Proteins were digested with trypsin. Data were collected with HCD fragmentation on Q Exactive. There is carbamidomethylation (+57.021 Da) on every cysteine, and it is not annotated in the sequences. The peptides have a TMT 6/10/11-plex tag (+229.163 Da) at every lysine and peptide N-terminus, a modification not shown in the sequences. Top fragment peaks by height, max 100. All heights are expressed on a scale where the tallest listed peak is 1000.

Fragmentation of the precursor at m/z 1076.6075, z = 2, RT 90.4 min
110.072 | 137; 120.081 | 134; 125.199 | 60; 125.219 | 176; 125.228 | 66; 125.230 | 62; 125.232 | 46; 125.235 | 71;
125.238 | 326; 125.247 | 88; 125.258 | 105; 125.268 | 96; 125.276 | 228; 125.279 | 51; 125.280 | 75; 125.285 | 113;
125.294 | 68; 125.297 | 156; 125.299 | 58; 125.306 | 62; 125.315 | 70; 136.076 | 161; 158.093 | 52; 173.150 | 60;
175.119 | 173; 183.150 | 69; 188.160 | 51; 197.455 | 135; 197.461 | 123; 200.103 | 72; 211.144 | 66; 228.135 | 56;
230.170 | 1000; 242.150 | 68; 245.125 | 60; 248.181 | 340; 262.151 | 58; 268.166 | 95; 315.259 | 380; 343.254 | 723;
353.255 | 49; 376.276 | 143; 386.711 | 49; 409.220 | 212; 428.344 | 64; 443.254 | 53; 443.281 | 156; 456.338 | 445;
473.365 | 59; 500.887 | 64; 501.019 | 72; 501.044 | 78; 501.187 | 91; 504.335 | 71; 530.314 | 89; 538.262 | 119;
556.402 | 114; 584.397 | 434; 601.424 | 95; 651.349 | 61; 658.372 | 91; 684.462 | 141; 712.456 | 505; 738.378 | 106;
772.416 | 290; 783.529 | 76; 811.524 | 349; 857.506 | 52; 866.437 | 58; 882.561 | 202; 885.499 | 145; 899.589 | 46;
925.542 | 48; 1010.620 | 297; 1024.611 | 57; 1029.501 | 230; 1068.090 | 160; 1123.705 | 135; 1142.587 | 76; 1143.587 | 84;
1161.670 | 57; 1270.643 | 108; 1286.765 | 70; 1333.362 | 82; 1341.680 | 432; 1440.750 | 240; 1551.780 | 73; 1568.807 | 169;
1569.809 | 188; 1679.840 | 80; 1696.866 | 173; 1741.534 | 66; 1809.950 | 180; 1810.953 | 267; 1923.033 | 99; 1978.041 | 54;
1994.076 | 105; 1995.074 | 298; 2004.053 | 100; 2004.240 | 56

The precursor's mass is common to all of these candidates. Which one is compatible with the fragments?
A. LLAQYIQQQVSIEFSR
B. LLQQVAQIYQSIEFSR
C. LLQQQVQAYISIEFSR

Best fit: B

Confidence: 0.90
Peak annotations: imm(F) at 120.081; imm(Y) at 136.076; y1-NH3+ at 158.093; y1+ at 175.119; int(AQ) at 200.103; int(QV) at 228.135; intact tag at 230.170; int(LQ) at 242.150; y2-NH3+ at 245.125; y2+ at 262.151; a1+ at 315.259; b1+ at 343.254; y3+ at 409.220; a2+ at 428.344; b2+ at 456.338; y4+ at 538.262; a3+ at 556.402; b3+ at 584.397; y5+ at 651.349; a4+ at 684.462; b4+ at 712.456; y6+ at 738.378; a5+ at 783.529; b5+ at 811.524; y7+ at 866.437; b6+ at 882.561; b7+ at 1010.620; y8+ at 1029.501; prec-NH3++ at 1068.090; b8+ at 1123.705; y9+ at 1142.587; y9+ M+1 at 1143.587; y10+ at 1270.643; b9+ at 1286.765; y11+ at 1341.680; y12+ at 1440.750; y13-NH3+ at 1551.780; y13+ at 1568.807; y13+ M+1 at 1569.809; y14-NH3+ at 1679.840; y14+ at 1696.866; y15+ at 1809.950; y15+ M+1 at 1810.953